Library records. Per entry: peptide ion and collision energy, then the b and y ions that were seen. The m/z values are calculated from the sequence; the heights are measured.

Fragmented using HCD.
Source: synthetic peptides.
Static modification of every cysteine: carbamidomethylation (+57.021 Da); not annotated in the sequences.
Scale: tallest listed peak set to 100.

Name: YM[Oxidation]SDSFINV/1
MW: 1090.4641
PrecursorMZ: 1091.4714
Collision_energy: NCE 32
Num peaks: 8
232.129 14 y2
311.106 100 b2
345.213 6 y3
398.138 24 b3
513.165 60 b4
600.197 28 b5
747.265 33 b6
860.349 15 b7

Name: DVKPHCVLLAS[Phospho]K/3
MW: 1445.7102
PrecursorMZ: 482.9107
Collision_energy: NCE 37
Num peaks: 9
147.113 100 y1
215.103 27 b2
289.158 28 b5 2+
369.174 81 b6 2+
418.708 22 b7 2+
577.309 64 b5
737.340 12 b6
836.408 16 b7
949.492 10 b8

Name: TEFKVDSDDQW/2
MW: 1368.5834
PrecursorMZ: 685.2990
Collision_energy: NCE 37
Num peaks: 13
205.097 60 y1
231.098 100 b2
333.156 4 y2
378.166 23 b3
461.711 2 b8 2+
506.261 10 b4
605.329 39 b5
720.356 16 b6
922.415 7 b8
992.432 2 y8
1037.442 10 b9
1139.500 3 y9
1165.501 3 b10

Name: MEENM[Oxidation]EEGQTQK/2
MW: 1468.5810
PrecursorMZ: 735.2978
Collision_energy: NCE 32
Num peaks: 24
147.113 29 y1
261.090 100 b2
275.171 18 y2
376.219 55 y3
390.133 28 b3
483.713 9 y8 2+
504.176 10 b4
504.278 8 y4
540.735 11 y9 2+
561.299 82 y5
605.256 4 y10 2+
651.211 12 b5
669.778 4 y11 2+
690.342 55 y6
780.254 5 b6
819.384 60 y7
909.296 3 b7
966.420 29 y8
1080.463 39 y9
1094.376 2 b9
1195.424 3 b10
1209.505 38 y10
1323.483 1 b11
1338.548 9 y11

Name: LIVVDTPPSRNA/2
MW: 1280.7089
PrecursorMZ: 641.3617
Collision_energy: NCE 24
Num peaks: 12
227.175 19 b2
321.172 1 y6 2+
326.244 19 b3
425.312 5 b4
528.278 5 y10 2+
540.339 4 b5
544.284 4 y5
641.337 100 y6
742.384 11 y7
857.411 17 y8
956.480 14 y9
1055.548 13 y10

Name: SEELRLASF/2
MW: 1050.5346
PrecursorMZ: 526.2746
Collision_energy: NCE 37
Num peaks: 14
166.086 84 y1
217.082 63 b2
253.118 48 y2
308.158 5 b5 2+
346.124 15 b3
459.209 2 b4
593.341 24 y5
615.310 37 b5
706.425 50 y6
728.394 15 b6
799.431 28 b7
835.467 100 y7
886.463 13 b8
964.510 5 y8

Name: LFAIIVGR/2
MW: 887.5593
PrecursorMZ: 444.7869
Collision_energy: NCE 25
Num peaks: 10
175.119 1 y1
232.140 4 y2
261.160 35 b2
331.209 11 y3
332.197 24 b3
388.245 2 y7 2+
444.293 45 y4
557.377 27 y5
628.414 100 y6
775.482 13 y7

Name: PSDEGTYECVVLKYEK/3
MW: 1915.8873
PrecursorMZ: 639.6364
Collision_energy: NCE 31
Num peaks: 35
147.113 52 y1
185.092 33 b2
276.155 21 y2
300.119 38 b3
340.703 5 y5 2+
390.237 17 y6 2+
429.162 28 b4
439.219 74 y3
439.771 5 y7 2+
486.183 9 b5
519.786 18 y8 2+
567.314 67 y4
584.308 9 y9 2+
587.231 40 b6
665.839 16 y10 2+
680.398 88 y5
716.363 9 y11 2+
744.874 24 y12 2+
750.294 24 b7
779.466 100 y6
809.395 14 y13 2+
821.377 2 b14 2+
866.909 22 y14 2+
878.535 39 y7
879.337 27 b8
910.425 40 y15 2+
1038.565 42 y8
1039.367 14 b9
1138.436 8 b10
1167.608 26 y9
1237.504 6 b11
1330.671 13 y10
1350.588 2 b12
1431.719 2 y11
1488.740 5 y12

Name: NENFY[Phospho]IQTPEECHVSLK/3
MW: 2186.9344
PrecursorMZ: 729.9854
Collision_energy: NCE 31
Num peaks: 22
147.113 22 y1
244.093 31 b2
260.197 6 y2
347.229 20 y3
358.136 11 b3
446.297 5 y4
549.766 73 y9 2+
583.356 5 y5
600.290 19 y10 2+
664.319 5 y11 2+
720.861 25 y12 2+
743.387 19 y6
748.234 19 b5
842.376 12 y13 2+
861.318 9 b6
872.429 18 y7
915.910 4 y14 2+
972.932 4 y15 2+
1001.472 6 y8
1098.525 100 y9
1199.573 33 y10
1327.631 5 y11

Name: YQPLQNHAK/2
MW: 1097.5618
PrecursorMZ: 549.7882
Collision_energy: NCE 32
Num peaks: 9
147.113 2 y1
218.150 3 y2
292.129 25 b2
355.209 6 y3
404.227 26 y7 2+
469.252 6 y4
597.310 9 y5
710.394 7 y6
807.447 100 y7

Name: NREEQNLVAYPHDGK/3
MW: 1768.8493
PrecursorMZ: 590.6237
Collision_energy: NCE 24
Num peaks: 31
204.134 7 y2
271.151 2 b2
277.140 6 y5 2+
319.161 4 y3
329.151 4 b5 2+
358.672 8 y6 2+
386.173 45 b6 2+
394.190 10 y7 2+
400.194 1 b3
442.715 78 b7 2+
443.725 16 y8 2+
456.220 6 y4
492.249 25 b8 2+
500.267 3 y9 2+
527.767 14 b9 2+
529.237 5 b4
553.273 60 y5
557.288 2 y10 2+
609.299 2 b10 2+
657.295 11 b5
716.336 28 y6
726.355 2 b12 2+
771.338 58 b6
783.868 7 b13 2+
787.373 100 y7
884.422 43 b7
886.442 48 y8
983.490 6 b8
999.526 3 y9
1054.528 9 b9
1217.591 2 b10

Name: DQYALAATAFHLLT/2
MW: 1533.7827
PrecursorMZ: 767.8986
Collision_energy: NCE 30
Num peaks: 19
120.066 5 y1
244.093 100 b2
407.156 57 b3
478.193 34 b4
483.293 18 y4
591.277 10 b5
630.361 7 y5
662.314 6 b6
701.398 8 y6
733.352 3 b7
802.446 9 y7
834.399 2 b8
873.483 18 y8
944.520 27 y9
1057.604 18 y10
1128.641 13 y11
1189.564 3 b11
1291.704 10 y12
1302.648 4 b12